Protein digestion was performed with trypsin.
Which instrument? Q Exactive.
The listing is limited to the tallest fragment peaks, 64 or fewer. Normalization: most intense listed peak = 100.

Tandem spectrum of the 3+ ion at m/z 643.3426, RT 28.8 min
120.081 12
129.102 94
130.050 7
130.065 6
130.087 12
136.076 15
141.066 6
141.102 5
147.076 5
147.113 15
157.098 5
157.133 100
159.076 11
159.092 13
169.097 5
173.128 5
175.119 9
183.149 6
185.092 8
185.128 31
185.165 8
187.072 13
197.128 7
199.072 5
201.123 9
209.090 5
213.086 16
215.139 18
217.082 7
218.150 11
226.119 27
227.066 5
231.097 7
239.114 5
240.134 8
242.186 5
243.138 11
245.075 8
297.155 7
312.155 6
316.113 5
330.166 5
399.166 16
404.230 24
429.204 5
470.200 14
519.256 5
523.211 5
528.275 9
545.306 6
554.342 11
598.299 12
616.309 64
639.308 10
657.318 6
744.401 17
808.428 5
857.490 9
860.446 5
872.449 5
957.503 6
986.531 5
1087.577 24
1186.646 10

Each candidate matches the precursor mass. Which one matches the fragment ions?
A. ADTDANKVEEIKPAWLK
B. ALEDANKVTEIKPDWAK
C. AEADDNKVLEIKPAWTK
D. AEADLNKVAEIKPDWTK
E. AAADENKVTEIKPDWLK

The answer is B. Per candidate, the matched b and y ions number 2 for A, 12 for B, 1 for C, 3 for D and 1 for E.

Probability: 0.99
Interpreted peaks: 129.102 is y1-H2O, 130.087 is y1-NH3, 147.113 is y1, 157.133 is a2, 159.076 is internal-DA-CO, 159.092 is W immonium, 185.092 is internal-PD-CO, 185.128 is b2, 187.072 is internal-DA, 201.123 is y2-NH3, 213.086 is internal-PD, 217.082 is internal-ED-CO, 218.150 is y2, 227.066 is internal-ED-H2O, 231.097 is internal-TE, 242.186 is internal-IK, 245.075 is internal-ED, 312.155 is internal-VTE-H2O, 316.113 is internal-EDA, 330.166 is internal-VTE, 399.166 is internal-PDW, 404.230 is y3, 470.200 is internal-PDWA, 519.256 is y4, 598.299 is y5-H2O, 616.309 is y5, 744.401 is y6, 857.490 is y7, 872.449 is y15++, 986.531 is y8, 1087.577 is y9, 1186.646 is y10